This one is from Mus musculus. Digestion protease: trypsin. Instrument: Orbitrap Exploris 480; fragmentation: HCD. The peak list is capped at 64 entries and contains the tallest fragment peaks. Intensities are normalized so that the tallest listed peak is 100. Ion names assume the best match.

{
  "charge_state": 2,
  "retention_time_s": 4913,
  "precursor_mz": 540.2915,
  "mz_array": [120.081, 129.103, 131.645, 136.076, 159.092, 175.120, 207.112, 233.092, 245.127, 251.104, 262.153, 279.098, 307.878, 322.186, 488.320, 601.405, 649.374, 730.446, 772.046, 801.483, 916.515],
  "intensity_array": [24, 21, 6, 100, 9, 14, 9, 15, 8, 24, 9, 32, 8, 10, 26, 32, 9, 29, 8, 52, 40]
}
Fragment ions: y1 +R = 175.120 | y2 +S = 262.153 | y4 +LL = 488.320 | y5 +I = 601.405 | y6 +E = 730.446 | y7 +A = 801.483 | y8 +D = 916.515 | b2 +YD = 279.098 | y2-NH3 = 245.127 | a2 = 251.104 | imm Y = 136.076
Top candidate: YDAEILLSR, almost certain
Elemental formula: C48H78N12O16; Error: +2.4 ppm; Matched intensity: 75%; Bond coverage: 7 of 8; From protein: Chloride channel CLIC-like protein 1 (Clcc1, Q99LI2); Precursor neutral mass: 1078.568 Da